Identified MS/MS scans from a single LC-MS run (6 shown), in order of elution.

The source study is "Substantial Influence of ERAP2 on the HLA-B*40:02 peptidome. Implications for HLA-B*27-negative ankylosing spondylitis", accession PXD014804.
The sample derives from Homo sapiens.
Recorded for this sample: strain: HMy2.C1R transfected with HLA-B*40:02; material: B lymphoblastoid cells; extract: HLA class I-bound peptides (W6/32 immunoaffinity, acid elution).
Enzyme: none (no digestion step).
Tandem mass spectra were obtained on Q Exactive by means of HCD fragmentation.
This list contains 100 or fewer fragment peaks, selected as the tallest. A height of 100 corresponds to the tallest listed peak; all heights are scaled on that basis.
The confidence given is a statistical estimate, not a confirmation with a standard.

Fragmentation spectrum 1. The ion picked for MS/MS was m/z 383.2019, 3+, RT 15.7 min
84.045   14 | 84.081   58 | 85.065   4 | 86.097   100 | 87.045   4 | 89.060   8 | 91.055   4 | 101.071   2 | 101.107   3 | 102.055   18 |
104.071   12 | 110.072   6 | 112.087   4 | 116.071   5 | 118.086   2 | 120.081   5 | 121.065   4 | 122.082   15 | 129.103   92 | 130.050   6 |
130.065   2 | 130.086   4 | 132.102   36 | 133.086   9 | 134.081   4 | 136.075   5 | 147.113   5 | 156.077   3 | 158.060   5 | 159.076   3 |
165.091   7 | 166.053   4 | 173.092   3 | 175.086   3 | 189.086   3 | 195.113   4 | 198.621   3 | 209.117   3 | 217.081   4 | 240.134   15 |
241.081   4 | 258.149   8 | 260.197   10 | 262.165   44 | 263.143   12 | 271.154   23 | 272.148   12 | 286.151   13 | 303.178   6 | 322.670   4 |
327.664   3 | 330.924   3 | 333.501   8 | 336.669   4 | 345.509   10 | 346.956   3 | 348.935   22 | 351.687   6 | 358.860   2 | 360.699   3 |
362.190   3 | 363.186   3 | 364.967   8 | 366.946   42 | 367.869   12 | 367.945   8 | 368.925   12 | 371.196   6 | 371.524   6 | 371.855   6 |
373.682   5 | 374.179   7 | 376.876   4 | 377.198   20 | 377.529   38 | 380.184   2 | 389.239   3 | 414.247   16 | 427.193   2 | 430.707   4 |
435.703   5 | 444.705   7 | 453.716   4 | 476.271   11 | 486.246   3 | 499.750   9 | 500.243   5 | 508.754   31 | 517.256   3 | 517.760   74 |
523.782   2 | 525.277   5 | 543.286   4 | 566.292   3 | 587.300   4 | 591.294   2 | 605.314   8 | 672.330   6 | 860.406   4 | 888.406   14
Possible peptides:
- REKEESEKL	very strong, 99%
Monoisotopic mass: 1146.5881 Da
Error: -3.6 ppm
Share of listed intensity explained: 44%
Cleavages seen: 7 of 8
Interpreted peaks: y1 at 132.102; y2 at 260.197; y3 at 389.239; y4 at 476.271; y5 at 605.314; b2 at 286.151; b3 at 414.247; b4 at 543.286; b4++ at 272.148; b5 at 672.330; b5++ at 336.669; b6++ at 380.184; b7 at 888.406; b7++ at 444.705; b8++ at 508.754; y5-H2O at 587.300; b3-H2O++ at 198.621; b4-H2O at 525.277; b4-H2O++ at 263.143; b5-H2O++ at 327.664; b7-H2O++ at 435.703; b8-H2O++ at 499.750; b8-NH3++ at 500.243; a7 at 860.406; p-H2O+++ at 377.198; p-NH3+++ at 377.529; Imm-E-H2O at 84.045; Imm-K-NH3 at 84.081; Imm-L/I at 86.097; Imm-K at 101.107; Imm-E at 102.055; Imm-R-NH3 at 112.087

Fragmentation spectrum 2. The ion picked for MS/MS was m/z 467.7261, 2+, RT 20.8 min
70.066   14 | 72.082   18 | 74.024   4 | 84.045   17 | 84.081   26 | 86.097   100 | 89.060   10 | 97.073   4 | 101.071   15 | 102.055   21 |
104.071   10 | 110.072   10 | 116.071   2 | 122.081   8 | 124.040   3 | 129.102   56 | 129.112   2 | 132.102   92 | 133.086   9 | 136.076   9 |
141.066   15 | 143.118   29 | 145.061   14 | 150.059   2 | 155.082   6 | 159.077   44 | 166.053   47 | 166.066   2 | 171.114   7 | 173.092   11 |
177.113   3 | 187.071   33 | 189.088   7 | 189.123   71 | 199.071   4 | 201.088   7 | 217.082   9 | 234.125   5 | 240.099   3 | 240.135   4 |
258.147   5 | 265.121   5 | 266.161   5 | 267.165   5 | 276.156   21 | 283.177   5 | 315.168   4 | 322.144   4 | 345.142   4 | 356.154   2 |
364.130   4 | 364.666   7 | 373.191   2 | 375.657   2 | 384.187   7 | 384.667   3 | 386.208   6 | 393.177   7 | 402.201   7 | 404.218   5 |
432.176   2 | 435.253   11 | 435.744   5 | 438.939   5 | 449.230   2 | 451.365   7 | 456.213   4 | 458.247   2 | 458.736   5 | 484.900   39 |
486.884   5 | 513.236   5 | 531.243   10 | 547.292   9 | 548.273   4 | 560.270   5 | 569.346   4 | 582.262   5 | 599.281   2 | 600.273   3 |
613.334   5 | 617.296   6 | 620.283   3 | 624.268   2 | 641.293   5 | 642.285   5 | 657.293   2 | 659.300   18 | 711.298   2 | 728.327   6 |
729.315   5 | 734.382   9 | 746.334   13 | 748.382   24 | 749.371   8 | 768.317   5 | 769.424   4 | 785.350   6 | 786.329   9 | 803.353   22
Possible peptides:
- GEKSEQSGL	very strong, 99%
Monoisotopic mass: 933.4403 Da
Error: -2.9 ppm
Share of listed intensity explained: 57%
Cleavages seen: 7 of 8
Interpreted peaks: y1 at 132.102; y2 at 189.123; y3 at 276.156; y4 at 404.218; y6 at 620.283; y7 at 748.382; b2 at 187.071; b3 at 315.168; b4 at 402.201; b5 at 531.243; b6 at 659.300; b7 at 746.334; b8 at 803.353; y2-H2O at 171.114; y3-H2O at 258.147; y4-H2O at 386.208; b4-H2O at 384.187; b5-H2O at 513.236; b6-H2O at 641.293; b7-H2O at 728.327; b7-NH3 at 729.315; b7-H2O++ at 364.666; b8-H2O at 785.350; b8-NH3 at 786.329; b8-H2O++ at 393.177; a2 at 159.077; internal SG at 145.061; internal SE-CO at 189.088; internal SE-H2O at 199.071; internal SE at 217.082; internal SEQ at 345.142; internal SEQS at 432.176; Imm-E-H2O at 84.045; Imm-K-NH3 at 84.081; Imm-L/I at 86.097; Imm-Q at 101.071; Imm-E at 102.055

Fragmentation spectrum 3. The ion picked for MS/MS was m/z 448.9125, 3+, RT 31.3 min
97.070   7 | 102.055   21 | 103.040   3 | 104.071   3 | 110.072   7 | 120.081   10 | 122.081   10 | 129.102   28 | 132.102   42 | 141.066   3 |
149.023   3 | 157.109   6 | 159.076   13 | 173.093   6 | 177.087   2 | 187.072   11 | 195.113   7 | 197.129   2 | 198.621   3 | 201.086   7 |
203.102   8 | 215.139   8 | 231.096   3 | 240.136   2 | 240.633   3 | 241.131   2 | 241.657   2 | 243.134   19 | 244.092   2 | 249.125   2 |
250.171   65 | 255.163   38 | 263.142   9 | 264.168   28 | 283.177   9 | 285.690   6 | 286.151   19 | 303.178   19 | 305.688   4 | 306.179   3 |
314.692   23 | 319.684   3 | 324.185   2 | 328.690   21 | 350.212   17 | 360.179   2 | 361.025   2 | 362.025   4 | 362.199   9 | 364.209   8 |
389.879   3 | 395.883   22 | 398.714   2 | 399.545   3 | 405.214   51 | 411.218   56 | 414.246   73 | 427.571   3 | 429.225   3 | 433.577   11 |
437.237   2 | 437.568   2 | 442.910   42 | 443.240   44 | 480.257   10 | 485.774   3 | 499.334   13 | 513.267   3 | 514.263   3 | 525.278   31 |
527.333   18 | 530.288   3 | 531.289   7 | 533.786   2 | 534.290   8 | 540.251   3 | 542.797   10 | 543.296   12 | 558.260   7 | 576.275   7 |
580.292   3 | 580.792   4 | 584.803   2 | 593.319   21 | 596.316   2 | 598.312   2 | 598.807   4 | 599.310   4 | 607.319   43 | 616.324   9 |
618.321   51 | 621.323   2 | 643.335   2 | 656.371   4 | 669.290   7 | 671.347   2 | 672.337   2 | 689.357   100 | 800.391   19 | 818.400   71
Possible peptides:
- REKIEASRNEL	very strong, 99%
Monoisotopic mass: 1343.7157 Da
Error: -0.0 ppm
Share of listed intensity explained: 57%
Cleavages seen: 9 of 10
Interpreted peaks: y1 at 132.102; y4 at 531.289; y5 at 618.321; y6 at 689.357; y7 at 818.400; b2 at 286.151; b3 at 414.246; b4 at 527.333; b4++ at 264.168; b5 at 656.371; b5++ at 328.690; b6++ at 364.209; b8++ at 485.774; b9++ at 542.797; b10++ at 607.319; y2-H2O at 243.134; y4-NH3 at 514.263; y6-H2O at 671.347; y6-NH3 at 672.337; y7-H2O at 800.391; b3-H2O++ at 198.621; b4-H2O++ at 255.163; b5-H2O++ at 319.684; b9-H2O++ at 533.786; b10-H2O++ at 598.312; b10-NH3++ at 598.807; a4 at 499.334; p-H2O+++ at 442.910; p-NH3+++ at 443.240; internal AS-H2O at 141.066; internal AS at 159.076; internal EA-CO at 173.093; internal EA at 201.086; internal NE at 244.092; Imm-E at 102.055; b9++ isotope at 543.296; b10-NH3++ isotope at 599.310

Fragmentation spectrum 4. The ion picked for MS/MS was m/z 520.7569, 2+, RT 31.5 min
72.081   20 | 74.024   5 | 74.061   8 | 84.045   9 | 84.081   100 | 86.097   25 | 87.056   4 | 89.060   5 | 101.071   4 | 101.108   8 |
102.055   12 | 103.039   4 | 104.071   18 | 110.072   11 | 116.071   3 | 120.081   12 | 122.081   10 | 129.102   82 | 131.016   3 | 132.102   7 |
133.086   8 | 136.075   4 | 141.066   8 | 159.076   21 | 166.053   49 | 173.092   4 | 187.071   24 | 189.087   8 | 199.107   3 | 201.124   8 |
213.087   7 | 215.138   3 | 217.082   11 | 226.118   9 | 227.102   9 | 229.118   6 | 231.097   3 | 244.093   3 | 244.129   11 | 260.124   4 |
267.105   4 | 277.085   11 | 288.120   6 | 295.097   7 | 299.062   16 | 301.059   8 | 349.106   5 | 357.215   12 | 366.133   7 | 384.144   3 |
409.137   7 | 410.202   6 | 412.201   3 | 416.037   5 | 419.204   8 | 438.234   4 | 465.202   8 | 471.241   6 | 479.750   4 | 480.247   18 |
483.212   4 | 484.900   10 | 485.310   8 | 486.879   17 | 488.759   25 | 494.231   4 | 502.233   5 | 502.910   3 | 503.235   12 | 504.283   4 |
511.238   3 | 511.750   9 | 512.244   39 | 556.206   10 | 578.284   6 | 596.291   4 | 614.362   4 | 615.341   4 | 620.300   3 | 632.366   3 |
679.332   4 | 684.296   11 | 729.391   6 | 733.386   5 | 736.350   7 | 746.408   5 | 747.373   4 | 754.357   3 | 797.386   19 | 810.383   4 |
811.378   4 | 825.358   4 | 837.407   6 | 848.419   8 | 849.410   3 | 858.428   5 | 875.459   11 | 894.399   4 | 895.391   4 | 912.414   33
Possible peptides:
- KDIKFNEM[+15.9949]	very strong, 99%
Monoisotopic mass: 1039.5008 Da
Error: -1.5 ppm
Share of listed intensity explained: 50%
Cleavages seen: 7 of 7
Interpreted peaks: y1 at 166.053; y2 at 295.097; y3 at 409.137; y4 at 556.206; y5 at 684.296; y6 at 797.386; y7 at 912.414; b2 at 244.129; b3 at 357.215; b4 at 485.310; b5 at 632.366; b6 at 746.408; b7 at 875.459; b7++ at 438.234; y2-CH4SO at 231.097; y2-H2O at 277.085; y5-CH4SO at 620.300; y6-CH4SO at 733.386; y7-CH4SO at 848.419; y7-H2O at 894.399; y7-NH3 at 895.391; b2-H2O at 226.118; b2-NH3 at 227.102; b5-H2O at 614.362; b5-NH3 at 615.341; b6-NH3 at 729.391; b7-NH3 at 858.428; a1 at 101.108; p-CH4SO++ at 488.759; p-H2O++ at 511.750; p-NH3++ at 512.244; internal DIKF at 504.283; Imm-E-H2O at 84.045; Imm-K-NH3 at 84.081; Imm-L/I at 86.097; Imm-N at 87.056; Imm-E at 102.055; Imm-F at 120.081

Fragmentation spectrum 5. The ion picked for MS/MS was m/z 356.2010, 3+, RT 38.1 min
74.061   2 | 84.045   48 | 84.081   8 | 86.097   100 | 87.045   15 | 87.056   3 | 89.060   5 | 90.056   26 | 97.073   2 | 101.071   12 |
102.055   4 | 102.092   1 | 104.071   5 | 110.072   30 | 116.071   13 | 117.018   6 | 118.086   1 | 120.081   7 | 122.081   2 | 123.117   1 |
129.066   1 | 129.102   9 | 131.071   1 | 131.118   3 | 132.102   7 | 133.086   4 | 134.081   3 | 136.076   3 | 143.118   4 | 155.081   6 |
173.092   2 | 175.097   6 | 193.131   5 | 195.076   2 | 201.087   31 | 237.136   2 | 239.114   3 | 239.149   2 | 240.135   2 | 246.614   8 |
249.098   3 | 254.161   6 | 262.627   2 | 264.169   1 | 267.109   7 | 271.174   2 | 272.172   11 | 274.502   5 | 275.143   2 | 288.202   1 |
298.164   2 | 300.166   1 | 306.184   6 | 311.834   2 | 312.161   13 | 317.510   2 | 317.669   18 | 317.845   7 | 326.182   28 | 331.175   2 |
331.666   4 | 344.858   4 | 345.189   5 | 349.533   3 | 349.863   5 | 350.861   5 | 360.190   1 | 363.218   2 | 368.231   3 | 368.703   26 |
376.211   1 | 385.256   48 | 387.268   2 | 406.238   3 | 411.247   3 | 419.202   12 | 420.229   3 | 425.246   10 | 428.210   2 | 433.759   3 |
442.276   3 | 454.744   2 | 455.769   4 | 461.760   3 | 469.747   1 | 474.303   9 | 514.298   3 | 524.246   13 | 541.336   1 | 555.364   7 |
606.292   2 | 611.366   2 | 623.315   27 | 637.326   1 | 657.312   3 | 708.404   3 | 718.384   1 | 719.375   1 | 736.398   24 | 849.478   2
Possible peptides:
- KEEHVIIQA	very strong, 99%
Monoisotopic mass: 1065.5819 Da
Error: -0.6 ppm
Share of listed intensity explained: 52%
Cleavages seen: 6 of 8
Interpreted peaks: y1 at 90.056; y8++ at 469.747; b4 at 524.246; b4++ at 262.627; b5 at 623.315; b5++ at 312.161; b6 at 736.398; b6++ at 368.703; b7 at 849.478; b7++ at 425.246; y2-NH3 at 201.087; b2-H2O at 240.135; b5-NH3 at 606.292; b6-H2O at 718.384; b6-NH3 at 719.375; b6-NH3++ at 360.190; a6 at 708.404; internal HV at 237.136; internal EH-CO at 239.114; internal EH-H2O at 249.098; internal EH at 267.109; Imm-E-H2O at 84.045; Imm-K-NH3 at 84.081; Imm-L/I at 86.097; Imm-Q at 101.071; Imm-E at 102.055; Imm-H at 110.072

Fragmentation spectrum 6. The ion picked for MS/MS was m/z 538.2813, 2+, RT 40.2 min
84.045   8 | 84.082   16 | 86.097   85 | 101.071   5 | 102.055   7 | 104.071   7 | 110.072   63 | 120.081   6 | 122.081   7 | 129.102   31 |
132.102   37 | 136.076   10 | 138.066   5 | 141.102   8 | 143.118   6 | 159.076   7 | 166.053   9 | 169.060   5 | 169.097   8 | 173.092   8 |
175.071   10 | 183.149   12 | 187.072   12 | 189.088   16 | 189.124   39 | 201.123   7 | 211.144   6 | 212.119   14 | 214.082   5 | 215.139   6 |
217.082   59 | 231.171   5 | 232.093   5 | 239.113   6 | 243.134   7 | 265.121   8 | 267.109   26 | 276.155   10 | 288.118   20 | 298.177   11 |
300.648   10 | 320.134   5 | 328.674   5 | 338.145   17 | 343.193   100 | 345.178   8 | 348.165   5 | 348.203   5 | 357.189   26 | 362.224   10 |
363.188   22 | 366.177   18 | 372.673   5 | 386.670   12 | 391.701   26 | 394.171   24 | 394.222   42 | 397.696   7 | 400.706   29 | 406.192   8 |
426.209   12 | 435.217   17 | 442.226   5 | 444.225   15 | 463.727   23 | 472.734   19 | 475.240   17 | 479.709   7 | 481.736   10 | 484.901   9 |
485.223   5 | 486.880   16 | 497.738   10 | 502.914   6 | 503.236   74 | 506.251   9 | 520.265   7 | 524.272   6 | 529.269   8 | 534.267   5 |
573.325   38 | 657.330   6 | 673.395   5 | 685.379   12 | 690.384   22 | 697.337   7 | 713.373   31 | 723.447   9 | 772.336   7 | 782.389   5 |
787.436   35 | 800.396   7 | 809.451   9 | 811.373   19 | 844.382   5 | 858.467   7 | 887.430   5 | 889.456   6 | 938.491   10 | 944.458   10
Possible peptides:
- HEVHPISSGL	very strong, 99%
Monoisotopic mass: 1074.5458 Da
Error: +2.1 ppm
Share of listed intensity explained: 50%
Cleavages seen: 9 of 9
Interpreted peaks: y1 at 132.102; y2 at 189.124; y3 at 276.155; y4 at 363.188; y6 at 573.325; y8 at 809.451; y9 at 938.491; b2 at 267.109; b3 at 366.177; b4 at 503.236; b5++ at 300.648; b6 at 713.373; b6++ at 357.189; b7++ at 400.706; b8 at 887.430; b8++ at 444.225; b9 at 944.458; b9++ at 472.734; y4-H2O at 345.178; b3-H2O at 348.165; b4-H2O at 485.223; b7-H2O at 782.389; b7-H2O++ at 391.701; b8-H2O++ at 435.217; b9-H2O++ at 463.727; a2 at 239.113; a4 at 475.240; a6 at 685.379; internal SS at 175.071; internal PI-CO at 183.149; internal IS at 201.123; internal PI at 211.144; internal SSG-H2O at 214.082; internal SSG at 232.093; internal PIS at 298.177; internal HPI at 348.203; Imm-E-H2O at 84.045; Imm-L/I at 86.097; Imm-E at 102.055; Imm-H at 110.072